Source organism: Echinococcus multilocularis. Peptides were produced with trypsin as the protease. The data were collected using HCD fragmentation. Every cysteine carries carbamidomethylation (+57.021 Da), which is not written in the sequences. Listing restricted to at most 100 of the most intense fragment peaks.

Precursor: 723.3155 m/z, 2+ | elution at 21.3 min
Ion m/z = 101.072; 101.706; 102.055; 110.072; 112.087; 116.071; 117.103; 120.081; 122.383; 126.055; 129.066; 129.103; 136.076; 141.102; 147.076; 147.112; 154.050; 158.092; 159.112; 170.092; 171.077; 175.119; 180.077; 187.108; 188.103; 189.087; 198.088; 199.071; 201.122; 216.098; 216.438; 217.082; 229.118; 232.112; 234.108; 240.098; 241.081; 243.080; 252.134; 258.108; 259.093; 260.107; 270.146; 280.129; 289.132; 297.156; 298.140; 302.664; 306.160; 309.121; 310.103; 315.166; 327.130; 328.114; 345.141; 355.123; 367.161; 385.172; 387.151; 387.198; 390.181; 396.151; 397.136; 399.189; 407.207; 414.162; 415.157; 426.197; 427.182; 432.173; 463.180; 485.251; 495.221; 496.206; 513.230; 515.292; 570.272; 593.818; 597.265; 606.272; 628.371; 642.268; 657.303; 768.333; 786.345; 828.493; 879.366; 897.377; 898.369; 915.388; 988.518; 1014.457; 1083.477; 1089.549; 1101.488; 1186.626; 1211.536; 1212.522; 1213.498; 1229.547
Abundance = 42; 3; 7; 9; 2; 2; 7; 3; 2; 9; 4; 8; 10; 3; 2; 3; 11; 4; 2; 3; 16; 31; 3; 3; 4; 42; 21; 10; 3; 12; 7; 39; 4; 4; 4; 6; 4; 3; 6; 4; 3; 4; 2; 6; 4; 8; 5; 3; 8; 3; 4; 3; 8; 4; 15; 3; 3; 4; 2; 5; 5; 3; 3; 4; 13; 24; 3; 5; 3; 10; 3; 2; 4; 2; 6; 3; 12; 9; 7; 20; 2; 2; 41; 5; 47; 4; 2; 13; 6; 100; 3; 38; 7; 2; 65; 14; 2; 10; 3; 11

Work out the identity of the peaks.
175.119	y1
306.160	y2
407.207	y3
570.272	y4
657.303	y5
786.345	y6
915.388	y7
1014.457	y8
1101.488	y9
1229.547	y10
217.082	b2
345.141	b3
432.173	b4
158.092	y1-NH3
289.132	y2-NH3
390.181	y3-NH3
768.333	y6-H2O
897.377	y7-H2O
898.369	y7-NH3
1083.477	y9-H2O
1211.536	y10-H2O
1212.522	y10-NH3
606.272	y10-H2O^2
199.071	b2-H2O
327.130	b3-H2O
328.114	b3-NH3
414.162	b4-H2O
513.230	b5-H2O
642.268	b6-H2O
189.087	a2
159.112	internal SV-CO
187.108	internal SV
188.103	internal QS-CO
198.088	internal QS-H2O
201.122	internal VE-CO
216.098	internal QS
229.118	internal VE
240.098	internal EQ-H2O
241.081	internal EE-H2O
258.108	internal EQ
259.093	internal EE
297.156	internal QSV-H2O
315.166	internal QSV
101.072	imm. Q
102.055	imm. E
112.087	imm. R-NH3
136.076	imm. Y

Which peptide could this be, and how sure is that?
SEQSVEESYTMR - 0.99

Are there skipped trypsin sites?
No missed sites.